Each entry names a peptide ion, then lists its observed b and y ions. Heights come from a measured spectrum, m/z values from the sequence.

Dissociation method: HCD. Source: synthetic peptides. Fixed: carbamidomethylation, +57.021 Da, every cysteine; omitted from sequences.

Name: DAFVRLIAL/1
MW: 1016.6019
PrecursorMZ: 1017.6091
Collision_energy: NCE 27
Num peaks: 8
334.1397 8 b3
433.2082 7 b4
585.4083 3 y5
589.3093 13 b5
702.3933 4 b6
815.4774 5 b7
886.5145 10 b8
902.5822 100 y8

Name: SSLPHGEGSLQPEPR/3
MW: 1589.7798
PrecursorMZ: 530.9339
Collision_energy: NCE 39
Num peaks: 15
175.0713 5 b2
175.1190 31 y1
249.6372 9 y4++
272.1717 85 y2
401.2143 7 y3
498.2671 100 y4
522.2671 8 b5
579.2885 5 b6
603.7968 4 y11++
626.3256 10 y5
660.3149 7 b13++
708.3311 6 b7
765.3526 7 b8
852.3846 17 b9
965.4687 4 b10

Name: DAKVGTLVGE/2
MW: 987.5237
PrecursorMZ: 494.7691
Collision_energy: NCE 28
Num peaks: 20
148.0604 31 y1
187.0713 25 b2
205.0819 100 y2
286.6556 1 b6++
304.1503 14 y3
315.1663 5 b3
343.1976 2 b7++
392.7318 1 b8++
414.2347 12 b4
417.2344 2 y4
421.2425 1 b9++
471.2562 4 b5
518.2820 2 y5
572.3038 8 b6
575.3035 1 y6
674.3719 3 y7
685.3879 46 b7
784.4564 32 b8
802.4669 10 y8
841.4778 5 b9

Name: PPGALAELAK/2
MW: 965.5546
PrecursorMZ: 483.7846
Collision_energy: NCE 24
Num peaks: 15
147.1128 17 y1
195.1128 4 b2
218.1499 6 y2
252.1343 1 b3
323.1714 2 b4
331.2340 7 y3
435.2582 100 y9++
436.2554 3 b5
507.2926 2 b6
531.3137 2 y5
644.3978 2 y6
749.4192 6 b8
772.4564 7 y8
820.4564 11 b9
869.5091 19 y9

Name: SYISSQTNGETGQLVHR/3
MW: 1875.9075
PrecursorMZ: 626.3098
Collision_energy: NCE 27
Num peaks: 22
175.1190 9 y1
251.1026 58 b2
312.1779 14 y2
364.1867 10 b3
405.7327 2 y7++
411.2463 7 y3
451.2187 4 b4
498.7647 2 y9++
524.3303 6 y4
555.7861 5 y10++
606.3100 14 y11++
670.3393 6 y12++
709.4104 6 y6
713.8553 35 y13++
757.3713 100 y14++
810.4581 9 y7
813.9133 59 y15++
939.5007 3 y8
996.5221 8 y9
1067.4640 1 b10
1110.5651 6 y10
1211.6127 7 y11

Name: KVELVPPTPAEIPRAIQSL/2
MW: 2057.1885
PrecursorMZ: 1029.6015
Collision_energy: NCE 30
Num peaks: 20
228.1707 4 b2
357.2133 7 b3
470.2973 14 b4
569.3657 89 b5
597.8457 2 y11++
648.3695 1 y12++
666.4185 4 b6
696.8959 1 y13++
745.4223 100 y14++
784.4676 6 y7
864.5189 3 b8
897.5516 4 y8
920.5382 2 b17++
1026.5942 1 y9
1161.6514 1 b11
1194.6841 8 y11
1295.7318 1 y12
1392.7845 5 y13
1489.8373 50 y14
1588.9058 2 y15

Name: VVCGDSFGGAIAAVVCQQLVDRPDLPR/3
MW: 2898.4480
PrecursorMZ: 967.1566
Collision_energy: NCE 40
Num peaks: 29
175.1190 32 y1
199.1441 13 b2
272.1717 24 y2
299.1714 5 y5++
359.1747 8 b3
377.2219 9 y6++
385.2558 100 y3
500.2827 3 y4
597.3355 23 y5
668.8702 2 y11++
748.8856 4 y12++
753.4366 29 y6
798.4197 3 y13++
847.9540 3 y14++
868.4636 2 y7
883.4725 7 y15++
918.9911 13 y16++
967.5320 6 y8
975.5331 6 y17++
1011.0516 4 y18++
1039.5624 7 y19++
1068.0731 22 y20++
1141.6073 9 y21++
1185.1233 9 y22++
1242.6368 2 y23++
1271.1476 4 y24++
1351.1628 4 y25++
1496.7638 2 y12
1694.9006 2 y14

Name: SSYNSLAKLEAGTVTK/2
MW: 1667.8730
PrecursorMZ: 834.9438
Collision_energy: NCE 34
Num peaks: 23
147.1128 71 y1
175.0713 17 b2
248.1605 100 y2
347.2289 28 y3
452.1776 13 b4
505.2980 29 y5
539.2096 24 b5
576.3351 38 y6
609.3586 11 y12++
666.3801 12 y13++
705.3777 42 y7
723.3308 14 b7
747.9117 10 y14++
791.4278 10 y15++
818.4618 70 y8
851.4258 10 b8
946.5568 57 y9
964.5098 19 b9
1017.5939 94 y10
1093.5524 30 b10
1130.6780 17 y11
1217.7100 26 y12
1331.7529 13 y13

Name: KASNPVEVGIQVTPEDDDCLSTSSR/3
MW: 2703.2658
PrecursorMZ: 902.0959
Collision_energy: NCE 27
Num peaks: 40
175.1190 2 y1
200.1394 3 b2
262.1510 2 y2
287.1714 1 b3
299.1714 6 b6++
349.1830 4 y3
401.2143 4 b4
413.2269 1 b8++
441.7376 11 b9++
450.2307 6 y4
498.2797 14 b10++
537.2627 13 y5
562.3090 26 b11++
597.3355 7 b6
611.8431 21 b12++
642.7541 1 y11++
650.3468 5 y6
662.3670 31 b13++
691.2805 89 y12++
726.3781 10 b7
741.8043 24 y13++
791.3385 1 y14++
810.3774 10 y7
825.4465 18 b8
882.4680 25 b9
925.4044 6 y8
940.4205 1 y17++
995.5520 24 b10
1027.9705 1 b19++
1040.4313 6 y9
1123.6106 23 b11
1152.5366 1 y21++
1155.4583 10 y10
1222.6790 10 b12
1284.5009 5 y11
1323.7267 21 b13
1381.5536 100 y12
1482.6013 20 y13
1581.6697 6 y14
1709.7283 2 y15